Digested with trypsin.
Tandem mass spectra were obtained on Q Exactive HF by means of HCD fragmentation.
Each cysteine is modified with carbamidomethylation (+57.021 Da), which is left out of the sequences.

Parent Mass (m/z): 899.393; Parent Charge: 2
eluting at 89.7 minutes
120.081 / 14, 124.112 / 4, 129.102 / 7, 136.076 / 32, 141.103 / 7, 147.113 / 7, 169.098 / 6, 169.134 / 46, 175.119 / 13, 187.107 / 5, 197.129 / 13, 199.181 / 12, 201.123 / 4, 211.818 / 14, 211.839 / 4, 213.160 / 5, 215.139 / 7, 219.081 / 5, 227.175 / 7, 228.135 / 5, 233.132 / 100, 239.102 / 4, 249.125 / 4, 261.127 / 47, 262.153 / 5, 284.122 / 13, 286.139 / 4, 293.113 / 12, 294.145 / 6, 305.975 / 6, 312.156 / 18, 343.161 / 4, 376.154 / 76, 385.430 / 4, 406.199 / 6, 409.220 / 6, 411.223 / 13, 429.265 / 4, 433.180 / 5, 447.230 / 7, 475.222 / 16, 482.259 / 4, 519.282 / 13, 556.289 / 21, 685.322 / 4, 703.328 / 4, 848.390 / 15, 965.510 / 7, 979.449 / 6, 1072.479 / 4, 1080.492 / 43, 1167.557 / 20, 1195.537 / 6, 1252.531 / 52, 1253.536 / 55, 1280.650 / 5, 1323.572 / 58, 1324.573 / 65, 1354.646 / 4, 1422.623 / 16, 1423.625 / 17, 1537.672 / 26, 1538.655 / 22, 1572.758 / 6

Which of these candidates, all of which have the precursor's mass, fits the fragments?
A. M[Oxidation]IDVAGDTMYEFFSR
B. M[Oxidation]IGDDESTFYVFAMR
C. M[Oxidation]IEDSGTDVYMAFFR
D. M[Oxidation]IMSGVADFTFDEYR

Result: A, M[Oxidation]IDVAGDTMYEFFSR.

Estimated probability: 0.99
Labelled peaks: 175.119 y1, 262.153 y2, 409.220 y3, 556.289 y4, 685.322 y5, 848.390 y6, 979.449 y7, 1080.492 y8, 1252.531 y10, 1323.572 y11, 1422.623 y12, 1537.672 y13, 261.127 b2, 376.154 b3, 475.222 b4, 197.129 b2-CH4SO, 312.156 b3-CH4SO, 411.223 b4-CH4SO, 482.259 b5-CH4SO, 233.132 a2, 447.230 a4, 228.135 internal VAG, 286.139 internal DVA, 293.113 internal YE, 343.161 internal DVAG, 120.081 imm. F, 136.076 imm. Y, 1253.536 y10 13C, 1324.573 y11 13C, 1423.625 y12 13C